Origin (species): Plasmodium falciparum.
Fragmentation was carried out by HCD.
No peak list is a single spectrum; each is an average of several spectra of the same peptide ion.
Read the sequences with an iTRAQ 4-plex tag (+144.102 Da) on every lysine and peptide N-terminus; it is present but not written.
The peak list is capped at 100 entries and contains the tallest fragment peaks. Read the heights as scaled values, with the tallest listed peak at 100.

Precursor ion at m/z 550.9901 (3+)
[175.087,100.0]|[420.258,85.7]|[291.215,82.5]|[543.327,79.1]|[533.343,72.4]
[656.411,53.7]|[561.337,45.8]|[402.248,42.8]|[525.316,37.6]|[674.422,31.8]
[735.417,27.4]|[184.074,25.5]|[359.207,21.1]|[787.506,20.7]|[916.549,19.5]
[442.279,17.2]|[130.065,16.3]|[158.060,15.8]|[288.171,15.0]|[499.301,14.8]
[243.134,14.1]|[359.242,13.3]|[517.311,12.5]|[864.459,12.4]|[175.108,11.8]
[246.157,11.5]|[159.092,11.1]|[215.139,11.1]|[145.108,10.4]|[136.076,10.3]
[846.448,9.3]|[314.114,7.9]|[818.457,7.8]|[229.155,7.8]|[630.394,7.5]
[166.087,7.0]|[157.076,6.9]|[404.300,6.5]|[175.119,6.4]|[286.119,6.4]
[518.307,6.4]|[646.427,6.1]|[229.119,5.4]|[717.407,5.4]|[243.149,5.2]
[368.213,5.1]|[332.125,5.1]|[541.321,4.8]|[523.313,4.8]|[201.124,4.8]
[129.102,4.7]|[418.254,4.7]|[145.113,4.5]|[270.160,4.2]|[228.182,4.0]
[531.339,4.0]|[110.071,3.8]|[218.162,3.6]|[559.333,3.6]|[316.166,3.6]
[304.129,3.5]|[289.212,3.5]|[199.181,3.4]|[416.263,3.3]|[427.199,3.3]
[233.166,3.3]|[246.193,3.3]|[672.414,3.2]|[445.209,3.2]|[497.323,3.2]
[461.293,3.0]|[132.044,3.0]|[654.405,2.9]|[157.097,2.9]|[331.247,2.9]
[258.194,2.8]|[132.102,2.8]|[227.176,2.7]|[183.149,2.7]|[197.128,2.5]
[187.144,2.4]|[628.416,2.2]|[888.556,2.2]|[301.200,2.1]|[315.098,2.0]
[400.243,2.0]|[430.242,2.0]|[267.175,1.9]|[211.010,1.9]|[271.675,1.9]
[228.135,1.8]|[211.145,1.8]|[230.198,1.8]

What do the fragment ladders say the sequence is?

For the precursor at m/z 550.9901 in charge state 3+, the neutral mass is 1649.948 Da.

We read the y series from the C-terminus, starting from water plus a proton (19.018):
y1 291.215: +272.197 = K(+144.10)
y2 420.258: +129.043 = E
y3 533.343: +113.085 = L/I
y ion 735.417: +202.074 = a gap (could be A + M, or C + V, or D + S, in either order)
y ion 864.459: +129.042 = E
From the last y ion up to MH+: 786.50 = an unresolved gap

Take a proton (1.007) as the start and read the b series from the N-terminus:
b1 246.157: +245.150 = T with the terminal +144.10
b2 359.242: +113.085 = L/I
b4 561.337: +202.095 = a gap (could be A + M, or C + V, or T + T, in either order)
b5 674.422: +113.085 = L/I
b6 787.506: +113.084 = L/I
b7 916.549: +129.043 = E

Putting the steps together: TL<gap 202.095>LLE<gap 202.074>LEK. This is not a full sequence. Mass does not tell L from I, so L stands for either.

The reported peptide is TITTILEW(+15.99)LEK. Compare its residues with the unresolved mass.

- TT: calculated 202.095, observed 202.095
- W(+15.99): calculated 202.074, observed 202.074
The whole peptide comes to 1649.948 Da, against 1649.948 measured.

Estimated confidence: 99%
Matched peaks:
mz,ion
145.108,whole tag
159.092,immonium W
187.144,internal IT-CO
197.128,internal IT-H2O
199.181,internal IL-CO
215.139,internal IT
218.162,a1
227.176,internal IL
243.134,internal LE
246.157,b1
267.175,y3^2
288.171,internal W(+15.99)L-CO
291.215,y1
304.129,internal EW(+15.99)-CO
314.114,internal EW(+15.99)-H2O
316.166,internal W(+15.99)L
331.247,a2
332.125,internal EW(+15.99)
359.207,y4-H2O^2
359.242,b2
368.213,y4^2
402.248,y2-H2O
420.258,y2
427.199,internal LEW(+15.99)-H2O
442.279,b3-H2O
445.209,internal LEW(+15.99)
533.343,y3
543.327,b4-H2O
561.337,b4
646.427,a5
656.411,b5-H2O
674.422,b5
717.407,y4-H2O
735.417,y4
787.506,b6
846.448,y5-H2O
864.459,y5
888.556,a7
916.549,b7